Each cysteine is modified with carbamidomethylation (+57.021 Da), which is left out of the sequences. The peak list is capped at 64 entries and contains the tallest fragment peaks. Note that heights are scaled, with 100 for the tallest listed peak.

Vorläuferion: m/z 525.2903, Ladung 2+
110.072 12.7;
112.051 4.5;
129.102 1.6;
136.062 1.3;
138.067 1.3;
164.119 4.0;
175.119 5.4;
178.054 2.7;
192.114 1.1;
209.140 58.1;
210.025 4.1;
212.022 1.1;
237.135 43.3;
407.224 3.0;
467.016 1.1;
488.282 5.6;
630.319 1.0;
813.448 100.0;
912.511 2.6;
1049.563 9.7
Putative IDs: {"HVPLDALER": "99%"}
Chemical formula: C46H76N14O14
Mass error: -0.5 ppm
Matched intensity: 87%
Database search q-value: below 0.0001
Source protein: Farnesyl diphosphate synthase (ispA, P22939)
Organism: Escherichia coli
Order not fixed by the main ion series: P3-D5, A6-E8
Labelled peaks:
110.072 12.7 (Imm-H);
112.051 4.5 (?);
129.102 1.6 (?);
136.062 1.3 (?);
138.067 1.3 (?);
164.119 4.0 (?);
175.119 5.4 (y1);
178.054 2.7 (?);
192.114 1.1 (?);
209.140 58.1 (a2);
210.025 4.1 (?);
212.022 1.1 (?);
237.135 43.3 (b2);
407.224 3.0 (y7^2);
467.016 1.1 (?);
488.282 5.6 (y4);
630.319 1.0 (?);
813.448 100.0 (y7);
912.511 2.6 (y8);
1049.563 9.7 (?)

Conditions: This one is from Escherichia coli. Experimental condition: strain: chi1488 (minicell-producing); material: minicells (cell poles); extract: anti-GFP pull-down of MS2-GFP-bound RNA, on-bead tryptic digest. Proteins were cut into peptides with trypsin. The measurements were made on Q Exactive Plus. Fragment peaks have been charge-reduced to 1+ wherever their charge could be determined.